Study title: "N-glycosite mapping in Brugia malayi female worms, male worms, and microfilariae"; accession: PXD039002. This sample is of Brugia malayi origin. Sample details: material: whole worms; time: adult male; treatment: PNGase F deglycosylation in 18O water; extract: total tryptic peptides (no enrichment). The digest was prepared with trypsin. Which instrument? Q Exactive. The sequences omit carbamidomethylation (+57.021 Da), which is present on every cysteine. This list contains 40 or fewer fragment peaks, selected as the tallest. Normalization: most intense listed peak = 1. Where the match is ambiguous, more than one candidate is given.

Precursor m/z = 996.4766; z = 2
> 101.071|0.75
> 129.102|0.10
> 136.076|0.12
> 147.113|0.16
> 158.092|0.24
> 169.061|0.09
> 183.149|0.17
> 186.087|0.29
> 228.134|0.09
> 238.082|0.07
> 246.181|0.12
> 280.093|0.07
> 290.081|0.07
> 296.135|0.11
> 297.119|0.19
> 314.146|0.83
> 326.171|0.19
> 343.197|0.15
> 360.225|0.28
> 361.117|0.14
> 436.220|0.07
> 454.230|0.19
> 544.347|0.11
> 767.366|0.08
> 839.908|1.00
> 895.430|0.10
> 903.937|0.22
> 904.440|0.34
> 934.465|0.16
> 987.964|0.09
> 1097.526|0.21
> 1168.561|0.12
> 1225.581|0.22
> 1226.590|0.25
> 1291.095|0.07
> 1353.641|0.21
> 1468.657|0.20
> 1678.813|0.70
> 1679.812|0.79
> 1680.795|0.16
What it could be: {"NAQPLDQGAYTCEAINVK": "near certain"}
Mods: only the fixed ones
Elemental formula: C84H134N24O30S
Theoretical neutral mass: 1990.9418 Da
Precursor mass error: -1.6 ppm
Matched intensity: 93%
Backbone bonds with an ion: 12 of 17
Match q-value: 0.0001
Order taken from the database: N1-A2, P4-L5, T11-E13, A14-I15
Assignments:
> 101.071|0.75 [imm Q]
> 129.102|0.10 [y1-H2O]
> 136.076|0.12 [imm Y]
> 147.113|0.16 [y1]
> 158.092|0.24 [a2]
> 169.061|0.09 [b2-NH3]
> 183.149|0.17 [?]
> 186.087|0.29 [b2]
> 228.134|0.09 [int(IN)]
> 238.082|0.07 [?]
> 246.181|0.12 [y2]
> 280.093|0.07 [?]
> 290.081|0.07 [int(CE)]
> 296.135|0.11 [b3-H2O]
> 297.119|0.19 [b3-NH3]
> 314.146|0.83 [b3]
> 326.171|0.19 [int(PLD)]
> 343.197|0.15 [y3-NH3]
> 360.225|0.28 [y3]
> 361.117|0.14 [int(CEA)]
> 436.220|0.07 [?]
> 454.230|0.19 [int(QPLD)]
> 544.347|0.11 [y5]
> 767.366|0.08 [b7]
> 839.908|1.00 [y15^2+]
> 895.430|0.10 [b9]
> 903.937|0.22 [y16^2+]
> 904.440|0.34 [y16^2+ 13C]
> 934.465|0.16 [y8]
> 987.964|0.09 [precursor-NH3^2+]
> 1097.526|0.21 [y9]
> 1168.561|0.12 [y10]
> 1225.581|0.22 [y11]
> 1226.590|0.25 [y11 13C]
> 1291.095|0.07 [?]
> 1353.641|0.21 [y12]
> 1468.657|0.20 [y13]
> 1678.813|0.70 [y15]
> 1679.812|0.79 [y15 13C]
> 1680.795|0.16 [?]